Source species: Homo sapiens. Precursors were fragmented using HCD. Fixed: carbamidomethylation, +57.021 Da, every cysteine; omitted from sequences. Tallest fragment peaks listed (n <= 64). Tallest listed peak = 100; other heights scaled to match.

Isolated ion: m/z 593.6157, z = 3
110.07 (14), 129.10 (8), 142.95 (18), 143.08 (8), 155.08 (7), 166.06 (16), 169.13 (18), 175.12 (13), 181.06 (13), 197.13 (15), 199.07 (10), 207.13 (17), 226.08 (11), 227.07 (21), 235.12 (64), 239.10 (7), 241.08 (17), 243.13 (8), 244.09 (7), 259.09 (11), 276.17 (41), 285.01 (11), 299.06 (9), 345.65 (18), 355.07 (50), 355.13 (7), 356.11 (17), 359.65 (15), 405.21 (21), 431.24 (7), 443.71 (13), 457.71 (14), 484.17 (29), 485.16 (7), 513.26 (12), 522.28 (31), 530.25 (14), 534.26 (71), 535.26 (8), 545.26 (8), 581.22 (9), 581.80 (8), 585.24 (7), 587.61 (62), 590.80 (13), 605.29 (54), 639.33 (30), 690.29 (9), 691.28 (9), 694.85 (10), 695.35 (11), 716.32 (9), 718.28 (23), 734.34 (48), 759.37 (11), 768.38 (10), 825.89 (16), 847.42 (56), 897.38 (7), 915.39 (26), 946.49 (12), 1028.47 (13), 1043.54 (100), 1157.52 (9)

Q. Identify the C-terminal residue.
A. The residue is arginine (R).

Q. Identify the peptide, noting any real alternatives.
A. QDEEPHPVLEAEETR
Probability correct: 0.99

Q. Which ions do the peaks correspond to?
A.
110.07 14 immonium H
129.10 8 unknown
142.95 18 unknown
143.08 8 unknown
155.08 7 unknown
166.06 16 unknown
169.13 18 internal PV-CO
175.12 13 y1
181.06 13 unknown
197.13 15 internal PV
199.07 10 unknown
207.13 17 internal PH-CO
226.08 11 b2-H2O
227.07 21 b2-NH3
235.12 64 internal PH
239.10 7 unknown
241.08 17 internal EE-H2O
243.13 8 internal LE
244.09 7 b2
259.09 11 internal EE
276.17 41 y2
285.01 11 unknown
299.06 9 unknown
345.65 18 unknown
355.07 50 unknown
355.13 7 b3-H2O
356.11 17 b3-NH3
359.65 15 b6-H2O 2+
405.21 21 y3
431.24 7 internal PHPV
443.71 13 unknown
457.71 14 b8-H2O 2+
484.17 29 b4-H2O
485.16 7 unknown
513.26 12 unknown
522.28 31 y9 2+
530.25 14 unknown
534.26 71 unknown
535.26 8 unknown
545.26 8 unknown
581.22 9 b5-H2O
581.80 8 y10-H2O 2+
585.24 7 unknown
587.61 62 p-H2O 3+
590.80 13 y10 2+
605.29 54 y5
639.33 30 y11 2+
690.29 9 unknown
691.28 9 unknown
694.85 10 y12-H2O 2+
695.35 11 y12-H2O 2+ isotope
716.32 9 y6-H2O
718.28 23 b6-H2O
734.34 48 y6
759.37 11 y13-H2O 2+
768.38 10 y13 2+
825.89 16 y14 2+
847.42 56 y7
897.38 7 unknown
915.39 26 b8-NH3
946.49 12 y8
1028.47 13 b9-NH3
1043.54 100 y9
1157.52 9 b10-NH3

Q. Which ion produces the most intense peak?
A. Peak m/z 1043.54 -> y9: the last 9 residues (PVLEAEETR), charge 1+.

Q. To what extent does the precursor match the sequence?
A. Calculated m/z: 593.6112; error: +7.5 ppm.

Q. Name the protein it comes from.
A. F-box only protein 42 (FBXO42, Q6P3S6), residues 28 to 42.

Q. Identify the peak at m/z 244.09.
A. Assignment for m/z 244.09: b2, i.e. the first 2 residues (QD), charge 1+.